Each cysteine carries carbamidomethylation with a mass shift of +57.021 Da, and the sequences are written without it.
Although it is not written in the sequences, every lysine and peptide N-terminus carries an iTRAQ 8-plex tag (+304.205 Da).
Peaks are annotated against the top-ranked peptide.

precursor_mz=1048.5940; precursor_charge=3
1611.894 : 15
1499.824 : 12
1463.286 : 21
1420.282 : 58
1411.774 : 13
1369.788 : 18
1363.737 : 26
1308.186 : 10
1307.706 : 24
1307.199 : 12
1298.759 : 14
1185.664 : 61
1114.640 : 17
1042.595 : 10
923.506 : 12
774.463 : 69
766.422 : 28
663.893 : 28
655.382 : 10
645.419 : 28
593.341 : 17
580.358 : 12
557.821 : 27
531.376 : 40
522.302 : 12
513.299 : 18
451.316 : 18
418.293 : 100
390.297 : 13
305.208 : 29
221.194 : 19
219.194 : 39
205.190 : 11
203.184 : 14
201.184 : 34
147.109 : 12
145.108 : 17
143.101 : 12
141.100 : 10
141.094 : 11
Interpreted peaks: 451.316 y1 +K, 580.358 y2 +E, 766.422 y4 +GE, 663.893 y6^2 +QK, 1611.894 y9 +GLD, 923.506 y11^2 +AY, 1307.199 y19^2, 1363.737 y20^2 +I, 418.293 b1 +I, 531.376 b2 +I, 645.419 b3 +N, 774.463 b4 +E, 1114.640 b8, 1185.664 b9 +A, 1298.759 b10 +I, 1369.788 b11 +A, 655.382 y6-NH3^2, 390.297 a1, 1042.595 precursor-H2O^3, 1307.706 y19^2+i
Proposed peptide: IINEPTAAAIAYGLDQKGEEK
Estimated probability: 99%
Mods: only the fixed ones
Calculated monoisotopic mass: 3142.7642 Da
Cleavages seen: 13 of 20
Species: Phaeodactylum tricornutum

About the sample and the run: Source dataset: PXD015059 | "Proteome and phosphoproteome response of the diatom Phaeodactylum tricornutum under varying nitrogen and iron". organism=Phaeodactylum tricornutum. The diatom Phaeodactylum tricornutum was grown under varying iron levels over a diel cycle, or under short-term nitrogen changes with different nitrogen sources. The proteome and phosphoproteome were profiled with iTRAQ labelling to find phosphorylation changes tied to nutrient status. Conditions of this sample: material: cells. Cleaved with trypsin. Source instrument: LTQ Orbitrap Velos.